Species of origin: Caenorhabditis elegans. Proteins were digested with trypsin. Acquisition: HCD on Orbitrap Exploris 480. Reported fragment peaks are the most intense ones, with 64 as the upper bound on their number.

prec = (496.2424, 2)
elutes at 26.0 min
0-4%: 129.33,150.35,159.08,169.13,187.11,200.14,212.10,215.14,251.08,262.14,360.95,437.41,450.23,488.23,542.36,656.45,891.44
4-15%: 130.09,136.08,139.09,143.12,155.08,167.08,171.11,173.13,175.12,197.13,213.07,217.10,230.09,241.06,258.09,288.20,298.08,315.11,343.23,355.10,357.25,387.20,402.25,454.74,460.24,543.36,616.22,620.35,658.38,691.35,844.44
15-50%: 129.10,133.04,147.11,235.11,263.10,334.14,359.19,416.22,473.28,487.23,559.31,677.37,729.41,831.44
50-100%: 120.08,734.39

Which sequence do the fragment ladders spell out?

The precursor sits at m/z 496.2424 with charge 2+, so the neutral mass is 990.470 Da.

y-ion ladder, read starting at the C-terminus, from H2O plus a proton (19.018):
y1 175.12: +156.10 = R
y2 288.20: +113.08 = L/I
y3 402.25: +114.05 = N
y4 473.28: +71.03 = A
y5 620.35: +147.07 = F
y6 677.37: +57.02 = G
y7 734.39: +57.02 = G
y8 831.44: +97.05 = P
Beyond the last y ion, up to the whole peptide (MH+): 160.04 = C(+57.02)

b series from the N-terminal end, starting value H+ (1.007):
b2 258.09: +257.08 = possibly C(+57.02) + P, or E + Q
b3 315.11: +57.02 = G

The matching sequence is C[+57.0215]PGGFANIR, which has a calculated mass of 990.471 Da. Note that the steps do not separate L from I.

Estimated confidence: almost certain
Ions assigned:
y1 175.12
y2 288.20
y3 402.25
y4 473.28
y5 620.35
y6 677.37
y7 734.39
y8 831.44
y8++ 416.22
b2 258.09
b3 315.11
y7-NH3++ 359.19
a1 133.04
a2 230.09
prec-H2O++ 487.23
internal-PG 155.08
internal-PGG 212.10
imm(F) 120.08